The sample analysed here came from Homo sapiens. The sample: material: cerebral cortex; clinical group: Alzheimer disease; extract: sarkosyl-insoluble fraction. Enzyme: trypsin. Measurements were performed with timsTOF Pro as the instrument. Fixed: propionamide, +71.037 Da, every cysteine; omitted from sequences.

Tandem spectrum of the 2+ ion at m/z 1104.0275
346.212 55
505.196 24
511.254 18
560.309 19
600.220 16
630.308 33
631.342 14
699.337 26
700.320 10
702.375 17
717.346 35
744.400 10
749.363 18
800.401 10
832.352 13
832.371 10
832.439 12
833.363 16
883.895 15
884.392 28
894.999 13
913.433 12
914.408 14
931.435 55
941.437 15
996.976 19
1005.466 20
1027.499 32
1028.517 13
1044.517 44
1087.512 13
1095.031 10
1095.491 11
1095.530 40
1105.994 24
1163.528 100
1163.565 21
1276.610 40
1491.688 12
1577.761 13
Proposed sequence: DVISNTSDVIGTCEAADVAQK, near certain, 99%
Monoisotopic mass: 2206.0423 Da
Precursor mass error: -0.9 ppm
Matched intensity: 69%
Bond coverage: 11 of 20
Species: Homo sapiens
Order taken from the database: D1-V2, I3-T6, G11-T12, C13-E14, D17-V18, A19-K21
Annotated peaks:
346.212 55 y3
505.196 24 ?
511.254 18 b5-H2O
560.309 19 y5
600.220 16 ?
630.308 33 b6
631.342 14 y6
699.337 26 b7-H2O
700.320 10 b7-NH3
702.375 17 y7
717.346 35 b7
744.400 10 ?
749.363 18 ?
800.401 10 ?
832.352 13 ?
832.371 10 b8
832.439 12 ?
833.363 16 ?
883.895 15 ?
884.392 28 ?
894.999 13 ?
913.433 12 b9-H2O
914.408 14 b9-NH3
931.435 55 b9
941.437 15 ?
996.976 19 y19(2+)
1005.466 20 y9
1027.499 32 b10-NH3
1028.517 13 ?
1044.517 44 b10
1087.512 13 ?
1095.031 10 prec-H2O(2+)
1095.491 11 ?
1095.530 40 prec-NH3(2+)
1105.994 24 ?
1163.528 100 y11
1163.565 21 ?
1276.610 40 y12
1491.688 12 ?
1577.761 13 y15